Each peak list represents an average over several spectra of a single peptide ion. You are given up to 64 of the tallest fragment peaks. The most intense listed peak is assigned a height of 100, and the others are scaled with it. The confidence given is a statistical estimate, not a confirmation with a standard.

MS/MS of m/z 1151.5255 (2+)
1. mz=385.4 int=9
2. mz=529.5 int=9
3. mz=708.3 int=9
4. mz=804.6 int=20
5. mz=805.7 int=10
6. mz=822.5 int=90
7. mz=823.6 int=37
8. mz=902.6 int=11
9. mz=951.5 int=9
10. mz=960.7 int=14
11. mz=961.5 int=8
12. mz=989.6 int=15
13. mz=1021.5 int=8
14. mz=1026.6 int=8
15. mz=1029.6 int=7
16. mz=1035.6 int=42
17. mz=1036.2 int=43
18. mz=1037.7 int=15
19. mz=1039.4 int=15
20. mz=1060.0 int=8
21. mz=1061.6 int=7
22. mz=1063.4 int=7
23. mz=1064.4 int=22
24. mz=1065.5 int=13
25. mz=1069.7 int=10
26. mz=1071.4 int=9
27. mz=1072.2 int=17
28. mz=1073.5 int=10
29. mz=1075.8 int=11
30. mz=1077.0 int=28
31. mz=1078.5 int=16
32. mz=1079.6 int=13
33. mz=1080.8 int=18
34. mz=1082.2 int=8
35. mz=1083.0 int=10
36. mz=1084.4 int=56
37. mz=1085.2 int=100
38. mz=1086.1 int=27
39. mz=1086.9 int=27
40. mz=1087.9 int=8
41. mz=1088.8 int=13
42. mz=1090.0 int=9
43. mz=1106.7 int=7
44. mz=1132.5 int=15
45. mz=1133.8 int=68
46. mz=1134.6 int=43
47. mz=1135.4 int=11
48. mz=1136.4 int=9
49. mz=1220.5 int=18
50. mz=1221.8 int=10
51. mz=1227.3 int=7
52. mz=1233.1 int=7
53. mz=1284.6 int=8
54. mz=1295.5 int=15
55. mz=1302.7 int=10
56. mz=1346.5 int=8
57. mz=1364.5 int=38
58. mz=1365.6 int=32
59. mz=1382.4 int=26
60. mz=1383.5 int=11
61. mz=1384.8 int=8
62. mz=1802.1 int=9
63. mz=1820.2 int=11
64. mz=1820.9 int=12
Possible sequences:
* [Dimethyl]-LSSS[Phospho]PQC[Carbamidomethyl]TLSGSS[Phospho]PPVGSLPK[Dimethyl] (possible)
* [Dimethyl]-LSS[Phospho]SPQC[Carbamidomethyl]TLSGSS[Phospho]PPVGSLPK[Dimethyl] (unlikely)
* [Dimethyl]-LSSS[Phospho]PQC[Carbamidomethyl]TLSGS[Phospho]SPPVGSLPK[Dimethyl] (unlikely)
* [Dimethyl]-LSSS[Phospho]PQC[Carbamidomethyl]TLSGSSPPVGS[Phospho]LPK[Dimethyl] (unlikely)
The doubt is over which residue is modified.
Protein match: La-related protein 1A (LARP1A, Q940X9); Protein positions: 632-652; Organism: Arabidopsis thaliana
What each peak is (best match):
1. mz=385.4 int=9 "y3"
2. mz=529.5 int=9 "y5"
3. mz=708.3 int=9 "b6"
4. mz=804.6 int=20 "y8-18"
5. mz=805.7 int=10 "y8-18 13C"
6. mz=822.5 int=90 "y8"
7. mz=823.6 int=37 "y8 13C"
8. mz=902.6 int=11 "none"
9. mz=951.5 int=9 "b8-18"
10. mz=960.7 int=14 "none"
11. mz=961.5 int=8 "none"
12. mz=989.6 int=15 "y9"
13. mz=1021.5 int=8 "none"
14. mz=1026.6 int=8 "none"
15. mz=1029.6 int=7 "none"
16. mz=1035.6 int=42 "y11-98"
17. mz=1036.2 int=43 "none"
18. mz=1037.7 int=15 "y19^2+"
19. mz=1039.4 int=15 "none"
20. mz=1060.0 int=8 "none"
21. mz=1061.6 int=7 "none"
22. mz=1063.4 int=7 "none"
23. mz=1064.4 int=22 "b9-18"
24. mz=1065.5 int=13 "none"
25. mz=1069.7 int=10 "none"
26. mz=1071.4 int=9 "b10-98"
27. mz=1072.2 int=17 "y20-18^2+"
28. mz=1073.5 int=10 "none"
29. mz=1075.8 int=11 "none"
30. mz=1077.0 int=28 "none"
31. mz=1078.5 int=16 "none"
32. mz=1079.6 int=13 "none"
33. mz=1080.8 int=18 "none"
34. mz=1082.2 int=8 "b9"
35. mz=1083.0 int=10 "none"
36. mz=1084.4 int=56 "none"
37. mz=1085.2 int=100 "none"
38. mz=1086.1 int=27 "none"
39. mz=1086.9 int=27 "none"
40. mz=1087.9 int=8 "none"
41. mz=1088.8 int=13 "none"
42. mz=1090.0 int=9 "none"
43. mz=1106.7 int=7 "none"
44. mz=1132.5 int=15 "none"
45. mz=1133.8 int=68 "y11"
46. mz=1134.6 int=43 "y11 13C"
47. mz=1135.4 int=11 "none"
48. mz=1136.4 int=9 "none"
49. mz=1220.5 int=18 "y12"
50. mz=1221.8 int=10 "none"
51. mz=1227.3 int=7 "none"
52. mz=1233.1 int=7 "none"
53. mz=1284.6 int=8 "none"
54. mz=1295.5 int=15 "b12-18"
55. mz=1302.7 int=10 "none"
56. mz=1346.5 int=8 "none"
57. mz=1364.5 int=38 "none"
58. mz=1365.6 int=32 "none"
59. mz=1382.4 int=26 "none"
60. mz=1383.5 int=11 "none"
61. mz=1384.8 int=8 "none"
62. mz=1802.1 int=9 "none"
63. mz=1820.2 int=11 "y17"
64. mz=1820.9 int=12 "none"

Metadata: The sample is from Arabidopsis thaliana. Fragmentation method: CID. Fragment m/z values are accurate only to about 0.5.